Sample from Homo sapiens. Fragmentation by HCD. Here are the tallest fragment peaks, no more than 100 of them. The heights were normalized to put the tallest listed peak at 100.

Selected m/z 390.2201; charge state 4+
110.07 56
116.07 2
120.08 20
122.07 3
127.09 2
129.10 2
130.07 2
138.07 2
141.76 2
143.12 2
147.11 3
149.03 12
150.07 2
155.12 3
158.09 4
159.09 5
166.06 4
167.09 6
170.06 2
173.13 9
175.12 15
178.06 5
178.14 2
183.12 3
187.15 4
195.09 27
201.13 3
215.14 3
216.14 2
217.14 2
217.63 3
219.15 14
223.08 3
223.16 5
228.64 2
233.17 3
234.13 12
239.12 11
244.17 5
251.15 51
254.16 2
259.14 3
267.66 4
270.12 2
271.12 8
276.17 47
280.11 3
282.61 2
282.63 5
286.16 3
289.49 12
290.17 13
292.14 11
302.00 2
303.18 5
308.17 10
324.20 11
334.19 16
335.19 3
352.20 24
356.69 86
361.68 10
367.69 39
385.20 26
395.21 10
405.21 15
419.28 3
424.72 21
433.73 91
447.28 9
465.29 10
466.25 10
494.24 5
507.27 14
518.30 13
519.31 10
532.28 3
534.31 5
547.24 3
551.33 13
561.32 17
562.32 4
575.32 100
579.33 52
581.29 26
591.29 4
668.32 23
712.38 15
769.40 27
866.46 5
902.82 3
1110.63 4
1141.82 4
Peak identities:
575.32,y5
433.73,y8^2+
356.69,y6^2+
110.07,imm. H
579.33,b5
251.15,b2
276.17,y2
769.40,y7
195.09,int. GH
385.20,y7^2+
352.20,b3
424.72,y8-H2O^2+
561.32,b5-H2O
334.19,b3-H2O
405.21,y3
175.12,y1
712.38,y6
518.30,y4
551.33,a5
290.17,b5^2+
289.49,y8^3+
292.14,int. PGH
239.12,int. HT
466.25,int. HTLN
308.17,int. HGL
465.29,b4
447.28,b4-H2O
167.09,int. GH-CO
223.16,a2
866.46,y8
591.29,int. PGHGLE
158.09,y1-NH3
187.15,int. TL-CO
215.14,int. TL
259.14,y2-NH3
Proposed sequence: LHTLNLPGHGLETR
How sure: 0.99
Runners-up: none
Elemental formula: C68H112N22O20
Mass error: +5.7 ppm
Species: Homo sapiens
Measured neutral mass: 1556.851 Da
Residues whose order the peaks leave open: L1-H2